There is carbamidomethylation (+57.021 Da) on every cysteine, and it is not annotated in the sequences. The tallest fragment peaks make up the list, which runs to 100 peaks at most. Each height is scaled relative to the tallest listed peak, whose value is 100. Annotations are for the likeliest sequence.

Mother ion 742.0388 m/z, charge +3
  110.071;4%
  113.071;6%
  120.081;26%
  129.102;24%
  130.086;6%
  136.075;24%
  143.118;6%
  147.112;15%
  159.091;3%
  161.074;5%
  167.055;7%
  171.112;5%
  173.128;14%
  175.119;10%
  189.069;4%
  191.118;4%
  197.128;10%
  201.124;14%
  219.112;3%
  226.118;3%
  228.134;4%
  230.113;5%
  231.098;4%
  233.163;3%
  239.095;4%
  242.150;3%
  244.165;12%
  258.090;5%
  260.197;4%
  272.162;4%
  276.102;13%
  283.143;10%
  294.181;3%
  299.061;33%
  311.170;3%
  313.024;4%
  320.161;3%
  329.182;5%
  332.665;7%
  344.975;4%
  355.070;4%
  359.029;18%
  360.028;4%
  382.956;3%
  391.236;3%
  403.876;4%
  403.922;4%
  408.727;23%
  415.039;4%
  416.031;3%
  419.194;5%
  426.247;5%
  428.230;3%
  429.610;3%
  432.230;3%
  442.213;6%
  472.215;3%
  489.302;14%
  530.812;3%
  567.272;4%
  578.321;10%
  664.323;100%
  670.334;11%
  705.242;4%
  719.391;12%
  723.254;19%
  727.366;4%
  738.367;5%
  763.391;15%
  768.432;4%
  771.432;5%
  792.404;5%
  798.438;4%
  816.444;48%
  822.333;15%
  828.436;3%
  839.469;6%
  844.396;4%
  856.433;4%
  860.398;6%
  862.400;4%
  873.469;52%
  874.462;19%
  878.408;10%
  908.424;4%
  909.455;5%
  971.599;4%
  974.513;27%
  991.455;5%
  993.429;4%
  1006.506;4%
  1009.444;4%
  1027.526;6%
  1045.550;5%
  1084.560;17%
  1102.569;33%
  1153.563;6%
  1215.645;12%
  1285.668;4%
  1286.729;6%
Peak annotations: 147.112 = y1 +K | 260.197 = y2 +I | 489.302 = y4 +TQ | 719.391 = y6 +TE | 816.444 = y7 +P | 408.727 = y7++ | 873.469 = y8 +G | 974.513 = y9 +T | 1045.550 = y10 +A | 1102.569 = y11 +G | 1215.645 = y12 +L | 189.069 = b2 +GM | 276.102 = b3 +S | 878.408 = b9 | 1009.444 = b10 +M | 129.102 = y1-H2O | 130.086 = y1-NH3 | 798.438 = y7-H2O | 856.433 = y8-NH3 | 428.230 = y8-H2O++ | 1084.560 = y11-H2O | 909.455 = y18-H2O++ | 258.090 = b3-H2O | 442.213 = b5-H2O | 860.398 = b9-H2O | 161.074 = a2 | 230.113 = int. GAT | 242.150 = int. LGA | 272.162 = int. SLA | 419.194 = int. SLAM[Oxidation] | 670.334 = int. PTETQI
Ranked matches:
1. GMSLAM[Oxidation]TGLMLGATGPTETQIK (confidence 95%)
Mods: oxidation on M6
Calculated monoisotopic mass: 2223.0949 Da
Error: -0.2 ppm
Intensity explained: 40%
Bonds covered: 13 of 21
Observed mass: 2223.095 Da
Residues whose order the peaks leave open: G1-M2, L4-L9, T17-E18, T19-Q20

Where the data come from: This one is from Homo sapiens. MS/MS fragmentation: HCD.